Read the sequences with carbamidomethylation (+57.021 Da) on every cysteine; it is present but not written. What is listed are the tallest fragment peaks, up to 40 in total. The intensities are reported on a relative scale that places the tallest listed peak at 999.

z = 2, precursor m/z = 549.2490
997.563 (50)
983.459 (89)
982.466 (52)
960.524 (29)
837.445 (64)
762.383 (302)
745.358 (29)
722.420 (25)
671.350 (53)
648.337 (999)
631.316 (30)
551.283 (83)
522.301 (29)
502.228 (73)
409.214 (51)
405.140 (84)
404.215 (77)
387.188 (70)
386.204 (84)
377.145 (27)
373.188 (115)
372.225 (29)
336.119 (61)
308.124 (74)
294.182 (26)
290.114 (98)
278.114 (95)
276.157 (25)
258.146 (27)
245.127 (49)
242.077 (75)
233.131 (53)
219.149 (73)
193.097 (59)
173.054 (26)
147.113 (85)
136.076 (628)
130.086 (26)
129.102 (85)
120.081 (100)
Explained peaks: 120.08 immonium F | 129.10 y1-H2O | 130.09 y1-NH3 | 136.08 immonium Y | 147.11 y1 | 173.05 b2 | 245.13 int. PF | 258.15 y2-H2O | 276.16 y2 | 278.11 int. YN | 308.12 a3 | 336.12 b3 | 373.19 int. PFQ | 386.20 y3-H2O | 387.19 y3-NH3 | 404.22 y3 | 502.23 int. PFQE | 551.28 y4 | 631.32 y5-NH3 | 648.34 y5 | 745.36 y6-NH3 | 762.38 y6 | 982.47 y8
Proposed peptide: N(+0.98)GYNPFQEK
Assignment confidence: confident
Elemental formula: C49H68N12O17
Intensity explained: 78%
Bonds covered: 8 of 8
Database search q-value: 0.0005
Observed mass: 1096.483 Da

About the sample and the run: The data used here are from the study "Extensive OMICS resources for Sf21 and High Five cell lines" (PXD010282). Species listed for the study: Spodoptera frugiperda and Trichoplusia ni. Recorded for this sample: strain: High Five; material: cells; extract: tryptic peptides, high pH reversed-phase prefractionated; method: MaxQuant Andromeda peak list, HCD FTMS. The peptides result from digestion with trypsin. Note that fragments of known charge are reported as if singly charged.